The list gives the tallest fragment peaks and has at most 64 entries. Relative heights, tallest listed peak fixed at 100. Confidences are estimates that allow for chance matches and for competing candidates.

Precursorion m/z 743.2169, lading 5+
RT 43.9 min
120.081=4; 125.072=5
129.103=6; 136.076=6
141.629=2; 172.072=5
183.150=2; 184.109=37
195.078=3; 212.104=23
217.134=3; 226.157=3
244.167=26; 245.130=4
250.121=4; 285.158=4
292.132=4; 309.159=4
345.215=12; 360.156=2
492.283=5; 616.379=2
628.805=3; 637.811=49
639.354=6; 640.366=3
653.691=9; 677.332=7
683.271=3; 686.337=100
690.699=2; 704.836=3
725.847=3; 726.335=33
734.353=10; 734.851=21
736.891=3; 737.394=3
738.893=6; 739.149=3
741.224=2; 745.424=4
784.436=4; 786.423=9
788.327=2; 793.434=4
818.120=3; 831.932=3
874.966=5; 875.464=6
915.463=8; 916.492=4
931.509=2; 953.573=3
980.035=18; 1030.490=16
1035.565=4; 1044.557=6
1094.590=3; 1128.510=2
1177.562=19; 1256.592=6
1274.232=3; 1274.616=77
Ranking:
1. GNLLVIPVKDSLLYVEPLYLQAEQSKMPELRR: highly likely, 90%
Chemical formula: C169H279N43O48S
Theoretical neutral mass: 3711.0433 Da
Precursor error: +1.3 ppm
Backbone bonds with an ion: 8 of 31
Precursor neutral mass: 3711.048 Da
Order not fixed by the main ion series: G1-N2, L4-V15, Q21-R32
Ion assignments:
120.081=4 [?]; 125.072=5 [?]
129.103=6 [?]; 136.076=6 [imm(Y)]
141.629=2 [?]; 172.072=5 [b2]
183.150=2 [?]; 184.109=37 [?]
195.078=3 [?]; 212.104=23 [?]
217.134=3 [?]; 226.157=3 [?]
244.167=26 [?]; 245.130=4 [?]
250.121=4 [?]; 285.158=4 [b3]
292.132=4 [?]; 309.159=4 [?]
345.215=12 [?]; 360.156=2 [?]
492.283=5 [?]; 616.379=2 [b12-H2O++]
628.805=3 [?]; 637.811=49 [?]
639.354=6 [?]; 640.366=3 [?]
653.691=9 [y16+++]; 677.332=7 [?]
683.271=3 [?]; 686.337=100 [?]
690.699=2 [?]; 704.836=3 [?]
725.847=3 [?]; 726.335=33 [?]
734.353=10 [?]; 734.851=21 [?]
736.891=3 [y12++]; 737.394=3 [y12++ 13C]
738.893=6 [?]; 739.149=3 [?]
741.224=2 [?]; 745.424=4 [?]
784.436=4 [y13-H2O++]; 786.423=9 [?]
788.327=2 [?]; 793.434=4 [y13++]
818.120=3 [?]; 831.932=3 [?]
874.966=5 [y14++]; 875.464=6 [y14++ 13C]
915.463=8 [?]; 916.492=4 [?]
931.509=2 [y15++]; 953.573=3 [?]
980.035=18 [y16++]; 1030.490=16 [?]
1035.565=4 [?]; 1044.557=6 [y17++]
1094.590=3 [?]; 1128.510=2 [?]
1177.562=19 [?]; 1256.592=6 [?]
1274.232=3 [?]; 1274.616=77 [?]

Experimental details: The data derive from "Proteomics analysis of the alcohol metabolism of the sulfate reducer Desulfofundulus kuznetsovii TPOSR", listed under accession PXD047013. Sampled organism(s): Desulfofundulus sp. TPOSR. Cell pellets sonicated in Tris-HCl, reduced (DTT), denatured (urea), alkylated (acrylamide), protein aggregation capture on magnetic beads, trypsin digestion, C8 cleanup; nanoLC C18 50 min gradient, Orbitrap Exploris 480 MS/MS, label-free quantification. Protease used: trypsin. These are HCD spectra acquired on Orbitrap Exploris 480.